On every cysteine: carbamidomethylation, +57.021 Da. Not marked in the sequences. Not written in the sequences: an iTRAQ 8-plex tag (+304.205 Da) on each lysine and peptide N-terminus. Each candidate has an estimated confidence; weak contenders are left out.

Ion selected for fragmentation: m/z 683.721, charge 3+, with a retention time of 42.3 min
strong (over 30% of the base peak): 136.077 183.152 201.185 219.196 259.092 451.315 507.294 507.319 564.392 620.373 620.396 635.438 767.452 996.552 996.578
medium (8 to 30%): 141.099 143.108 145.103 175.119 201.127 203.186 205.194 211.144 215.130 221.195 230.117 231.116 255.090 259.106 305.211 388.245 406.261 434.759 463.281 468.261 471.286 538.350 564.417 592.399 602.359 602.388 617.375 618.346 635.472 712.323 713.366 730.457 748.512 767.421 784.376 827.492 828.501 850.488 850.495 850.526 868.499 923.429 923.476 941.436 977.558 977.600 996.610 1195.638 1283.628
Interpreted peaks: 305.211 = tag ion; 406.261 = b1; 451.315 = y1; 507.294 = b2; 564.392 = y2; 592.399 = a3; 602.388 = b3-H2O; 620.396 = b3; 635.438 = y3; 748.512 = y4; 767.452 = b4; 850.495 = b5-H2O; 868.499 = b5; 996.578 = b6; 1283.628 = b9-H2O
Candidates, best first:
- TTIFTQMSSLAIK (0.99)
Modifications: only the fixed ones
Bond coverage: 10 of 12
Neutral mass: 2048.141 Da
Order not shown by the fragments: M7-S9

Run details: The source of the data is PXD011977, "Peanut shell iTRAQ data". Source species: Arachis hypogaea. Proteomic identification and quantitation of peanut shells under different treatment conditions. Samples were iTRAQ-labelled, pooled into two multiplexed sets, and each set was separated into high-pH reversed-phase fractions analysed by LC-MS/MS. Sample conditions: run type: fraction series; material: shell; extract: high-pH reversed-phase peptide fraction; itraq channels: mixed treatment conditions. Protein digestion was performed with trypsin. Instrument used: TripleTOF 5600.